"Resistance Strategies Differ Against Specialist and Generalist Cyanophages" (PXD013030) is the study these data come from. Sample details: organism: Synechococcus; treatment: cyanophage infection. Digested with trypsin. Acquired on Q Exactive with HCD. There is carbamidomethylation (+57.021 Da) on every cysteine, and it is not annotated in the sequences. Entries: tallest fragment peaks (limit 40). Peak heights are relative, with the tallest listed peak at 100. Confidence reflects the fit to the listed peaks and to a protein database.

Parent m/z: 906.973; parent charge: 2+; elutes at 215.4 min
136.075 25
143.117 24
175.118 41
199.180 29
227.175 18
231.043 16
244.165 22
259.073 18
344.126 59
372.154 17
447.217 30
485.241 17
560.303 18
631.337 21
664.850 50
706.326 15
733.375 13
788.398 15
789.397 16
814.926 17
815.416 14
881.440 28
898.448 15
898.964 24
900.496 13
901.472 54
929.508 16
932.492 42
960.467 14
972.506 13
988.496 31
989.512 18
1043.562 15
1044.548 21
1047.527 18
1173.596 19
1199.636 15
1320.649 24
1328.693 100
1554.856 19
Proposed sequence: M[Oxidation]E[Dehydrated]IIPAIDLLQGSCVR (prob. 40%)
Identified fragments: 175.118 y1; 259.073 b2; 372.154 b3; 485.241 b4; 664.850 y12^2+; 706.326 y6; 881.440 b8; 898.448 p-17^2+; 932.492 y8; 1047.527 y9; 1328.693 y12; 1554.856 y14